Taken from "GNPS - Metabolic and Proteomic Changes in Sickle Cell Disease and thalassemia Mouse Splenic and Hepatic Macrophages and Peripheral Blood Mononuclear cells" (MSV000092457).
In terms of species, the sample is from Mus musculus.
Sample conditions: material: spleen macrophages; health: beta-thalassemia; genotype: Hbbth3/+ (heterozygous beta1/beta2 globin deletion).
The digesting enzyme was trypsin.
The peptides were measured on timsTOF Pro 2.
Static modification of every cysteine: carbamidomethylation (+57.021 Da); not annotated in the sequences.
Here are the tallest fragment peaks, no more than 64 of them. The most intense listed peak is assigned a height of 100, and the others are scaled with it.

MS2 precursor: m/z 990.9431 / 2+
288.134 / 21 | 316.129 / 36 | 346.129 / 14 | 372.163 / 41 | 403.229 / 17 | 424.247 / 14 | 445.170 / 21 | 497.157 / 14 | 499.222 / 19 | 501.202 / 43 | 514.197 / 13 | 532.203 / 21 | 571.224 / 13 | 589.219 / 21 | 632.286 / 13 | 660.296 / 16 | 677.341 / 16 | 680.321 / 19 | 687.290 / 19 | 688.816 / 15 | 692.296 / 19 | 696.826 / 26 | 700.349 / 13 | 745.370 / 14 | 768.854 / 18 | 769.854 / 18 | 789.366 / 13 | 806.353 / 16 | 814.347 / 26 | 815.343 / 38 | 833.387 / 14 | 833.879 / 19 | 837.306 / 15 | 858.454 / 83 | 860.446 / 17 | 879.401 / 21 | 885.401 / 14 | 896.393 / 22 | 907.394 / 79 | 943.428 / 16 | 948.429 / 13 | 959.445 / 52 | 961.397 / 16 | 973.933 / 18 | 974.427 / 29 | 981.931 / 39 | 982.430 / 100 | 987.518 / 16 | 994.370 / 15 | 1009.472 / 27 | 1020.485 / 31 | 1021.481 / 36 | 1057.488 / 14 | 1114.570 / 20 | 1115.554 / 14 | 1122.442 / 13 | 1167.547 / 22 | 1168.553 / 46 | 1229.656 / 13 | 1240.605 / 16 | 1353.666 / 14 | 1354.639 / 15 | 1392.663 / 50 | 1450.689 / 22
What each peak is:
403.229: y3+ +EVR
692.296: y5+ +CE
806.353: y6+ +N
907.394: y7+ +T
1020.485: y8+ +I
1167.547: y9+ +F
1392.663: y11+ +PQ
696.826: y11++
768.854: y13++ +SG
833.387: y14++ +E
316.129: b2+ +WE
445.170: b3+ +E
532.203: b4+ +S
589.219: b5+ +G
814.347: b7+ +PQ
961.397: b8+ +F
514.197: b4-H2O+
571.224: b5-H2O+
288.134: a2+
981.931: precursor-H2O++
982.430: precursor-NH3++
1021.481: y8+ isotope
Shortlist:
* WEESGPQFITNCEEVR (99%)
Mods: only the fixed ones
Precursor error: +1.7 ppm
Intensity explained: 42%
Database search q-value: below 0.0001
Species: Mus musculus
Order not fixed by the main ion series: W1-E2, P6-Q7, C12-E13, E14-R16
Likely also present: SHFEQWGTLTDCVVM[Oxidation]R (2+), giving b3+ 372.163, y5+ 680.321, b6+ 815.343, y7+ 896.393